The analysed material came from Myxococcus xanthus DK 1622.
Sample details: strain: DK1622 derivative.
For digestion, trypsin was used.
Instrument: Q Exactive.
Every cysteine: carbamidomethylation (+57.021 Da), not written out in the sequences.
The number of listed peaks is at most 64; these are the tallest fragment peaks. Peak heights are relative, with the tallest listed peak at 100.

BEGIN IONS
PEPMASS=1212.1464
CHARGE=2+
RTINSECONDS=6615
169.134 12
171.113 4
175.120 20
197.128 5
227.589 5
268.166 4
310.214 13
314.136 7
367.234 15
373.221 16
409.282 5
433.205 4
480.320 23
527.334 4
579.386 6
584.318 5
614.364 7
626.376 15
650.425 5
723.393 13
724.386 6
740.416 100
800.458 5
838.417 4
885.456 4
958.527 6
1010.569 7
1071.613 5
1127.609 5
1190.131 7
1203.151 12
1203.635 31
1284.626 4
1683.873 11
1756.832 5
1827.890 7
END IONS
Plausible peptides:
1) GLPVIVATQMLNSMIDNPRPTR (0.99)
PTMs: none
Molecular formula: C104H179N31O31S2
Monoisotopic mass: 2422.2825 Da
Share of listed intensity explained: 81%
Backbone bonds with an ion: 11 of 21
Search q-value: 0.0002
Protein: Pyruvate kinase (pyk, Q1CYU9)
Neutral mass: 2422.278 Da
Stretches of unproven order: G1-L2, T8-M10, L11-D16, P18-R19, P20-T21
Ion assignments:
175.12,y1
373.22,y3
626.38,y5
740.42,y6
171.11,b2
268.17,b3
367.23,b4
480.32,b5
579.39,b6
650.43,b7
1010.57,b10
1683.87,b16
723.39,y6-NH3
838.42,y7-NH3
1827.89,y16-NH3
1203.15,p-H2O^2
1203.64,p-NH3^2
169.13,PV-CO internal
197.13,PV internal
310.21,LPV internal
409.28,PVIV internal